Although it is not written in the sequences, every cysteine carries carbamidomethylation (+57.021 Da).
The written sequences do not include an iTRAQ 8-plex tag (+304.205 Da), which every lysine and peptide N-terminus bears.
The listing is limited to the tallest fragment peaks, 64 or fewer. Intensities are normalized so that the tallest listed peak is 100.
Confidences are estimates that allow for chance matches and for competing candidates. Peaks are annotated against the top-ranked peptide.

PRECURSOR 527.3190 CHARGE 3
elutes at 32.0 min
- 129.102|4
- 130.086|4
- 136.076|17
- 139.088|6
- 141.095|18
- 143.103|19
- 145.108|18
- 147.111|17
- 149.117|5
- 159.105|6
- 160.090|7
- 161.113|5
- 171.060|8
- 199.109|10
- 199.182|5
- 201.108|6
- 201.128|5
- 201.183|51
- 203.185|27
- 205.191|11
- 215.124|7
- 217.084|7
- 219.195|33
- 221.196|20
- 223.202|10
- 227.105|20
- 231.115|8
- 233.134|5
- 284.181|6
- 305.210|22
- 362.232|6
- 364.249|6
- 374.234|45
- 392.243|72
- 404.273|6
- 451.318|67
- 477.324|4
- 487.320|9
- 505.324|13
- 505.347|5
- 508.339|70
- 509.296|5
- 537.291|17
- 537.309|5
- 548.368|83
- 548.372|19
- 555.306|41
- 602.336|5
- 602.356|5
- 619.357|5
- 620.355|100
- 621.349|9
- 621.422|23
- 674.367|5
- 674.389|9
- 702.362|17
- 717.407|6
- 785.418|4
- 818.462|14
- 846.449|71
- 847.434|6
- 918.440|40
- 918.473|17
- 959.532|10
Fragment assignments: y1 (451.318), y2 (508.339), y3 (621.422), b1 (392.243), b2 (505.324), b3 (620.355), b4 (717.407), b5 (846.449), b6 (959.532), b2-H2O (487.320), a1 (364.249), whole tag (305.210)
Ranking:
1. SIDPELLGK (near certain, 99%)
Theoretical neutral mass: 1578.9442 Da | Precursor mass error: -5.7 ppm | Bonds covered: 8 of 8 | Protein: N-acetylglucosamine-6-sulfatase (Gns, Q8BFR4) | Neutral mass: 1578.935 Da | Residues the ladder does not order: none

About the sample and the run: organism=Mus musculus. An isogenic pair of normal and Ras-transformed NIH-3T3 mouse fibroblasts was used to test how three chemically different Hsp90 inhibitors (geldanamycin, PU-H71, pochoxime A) change the proteome, and whether transformed cells are more sensitive. Cells were treated at IC25 doses or with DMSO for 24 h, and the eight conditions were multiplexed with iTRAQ 8-plex in three biological experiments, each fractionated before LC-MS/MS. Conditions of this sample: material: cultured fibroblast cells; time: 24 h treatment; medium: DMEM with 10% fetal bovine serum; mixed in run: normal NIH-3T3 and Ras-transformed NIH-3T3 cells treated with vehicle (DMSO), geldanamycin, PU-H71 or pochoxime A. Cleaved with trypsin. These spectra were measured on TripleTOF 5600.